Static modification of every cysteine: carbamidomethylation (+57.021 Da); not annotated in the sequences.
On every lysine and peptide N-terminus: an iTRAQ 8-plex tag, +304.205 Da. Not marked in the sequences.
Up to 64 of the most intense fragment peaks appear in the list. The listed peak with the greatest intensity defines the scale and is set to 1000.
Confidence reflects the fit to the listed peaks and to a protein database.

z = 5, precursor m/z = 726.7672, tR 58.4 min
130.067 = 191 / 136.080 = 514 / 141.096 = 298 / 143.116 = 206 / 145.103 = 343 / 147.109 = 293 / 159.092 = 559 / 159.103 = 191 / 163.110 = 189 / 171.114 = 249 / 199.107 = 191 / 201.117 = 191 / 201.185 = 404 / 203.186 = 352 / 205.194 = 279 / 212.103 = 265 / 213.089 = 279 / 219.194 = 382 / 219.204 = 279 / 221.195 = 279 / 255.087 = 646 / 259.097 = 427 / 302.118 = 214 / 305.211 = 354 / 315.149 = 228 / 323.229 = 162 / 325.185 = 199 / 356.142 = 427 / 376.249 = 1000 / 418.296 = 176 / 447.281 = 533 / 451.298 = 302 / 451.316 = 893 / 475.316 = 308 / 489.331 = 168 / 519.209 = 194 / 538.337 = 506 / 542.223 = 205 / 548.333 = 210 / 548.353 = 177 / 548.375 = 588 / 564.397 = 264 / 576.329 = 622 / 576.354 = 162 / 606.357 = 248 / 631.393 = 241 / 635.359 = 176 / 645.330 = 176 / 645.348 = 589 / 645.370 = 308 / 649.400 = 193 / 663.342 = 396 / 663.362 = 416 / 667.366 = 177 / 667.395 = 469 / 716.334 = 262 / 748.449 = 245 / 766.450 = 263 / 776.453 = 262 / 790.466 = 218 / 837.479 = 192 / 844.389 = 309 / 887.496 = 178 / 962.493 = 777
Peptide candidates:
- AAESLADPEEYPNLFEDWQVALAVESK | fairly confident
Modifications: only the fixed ones
Theoretical neutral mass: 3628.8398 Da
Bond coverage: 9 of 26
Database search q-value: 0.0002
Protein match: Coatomer subunit beta' (Ahy_A07g037365, A0A445CII9)
Residues: 830-856
Organism: Arachis hypogaea
Measured neutral mass: 3628.800 Da
Order not shown by the fragments: A6-D7, P8-A23, E25-S26
Peak identities:
130.067 = 191 ? / 136.080 = 514 ? / 141.096 = 298 ? / 143.116 = 206 ? / 145.103 = 343 ? / 147.109 = 293 ? / 159.092 = 559 Imm-W / 159.103 = 191 ? / 163.110 = 189 ? / 171.114 = 249 ? / 199.107 = 191 ? / 201.117 = 191 ? / 201.185 = 404 ? / 203.186 = 352 ? / 205.194 = 279 ? / 212.103 = 265 ? / 213.089 = 279 ? / 219.194 = 382 ? / 219.204 = 279 ? / 221.195 = 279 ? / 255.087 = 646 ? / 259.097 = 427 ? / 302.118 = 214 ? / 305.211 = 354 whole tag / 315.149 = 228 ? / 323.229 = 162 ? / 325.185 = 199 int PNL / 356.142 = 427 ? / 376.249 = 1000 b(1) / 418.296 = 176 ? / 447.281 = 533 b(2) / 451.298 = 302 ? / 451.316 = 893 y(1) / 475.316 = 308 ? / 489.331 = 168 ? / 519.209 = 194 int PEEY / 538.337 = 506 ? / 542.223 = 205 ? / 548.333 = 210 a(3) / 548.353 = 177 ? / 548.375 = 588 ? / 564.397 = 264 ? / 576.329 = 622 b(3) / 576.354 = 162 ? / 606.357 = 248 ? / 631.393 = 241 ? / 635.359 = 176 ? / 645.330 = 176 ? / 645.348 = 589 b(4)-H2O / 645.370 = 308 ? / 649.400 = 193 ? / 663.342 = 396 ? / 663.362 = 416 b(4) / 667.366 = 177 ? / 667.395 = 469 y(3) / 716.334 = 262 ? / 748.449 = 245 y(4)-H2O / 766.450 = 263 y(4) / 776.453 = 262 b(5) / 790.466 = 218 ? / 837.479 = 192 ? / 844.389 = 309 ? / 887.496 = 178 ? / 962.493 = 777 b(7)

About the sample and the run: The sample analysed here came from Arachis hypogaea. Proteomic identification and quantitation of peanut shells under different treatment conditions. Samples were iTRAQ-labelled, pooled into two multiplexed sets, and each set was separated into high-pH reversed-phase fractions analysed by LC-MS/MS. Conditions of this sample: run type: fraction series; material: shell; extract: high-pH reversed-phase peptide fraction; itraq channels: mixed treatment conditions. Digestion of the proteins employed trypsin. MS instrument: TripleTOF 5600.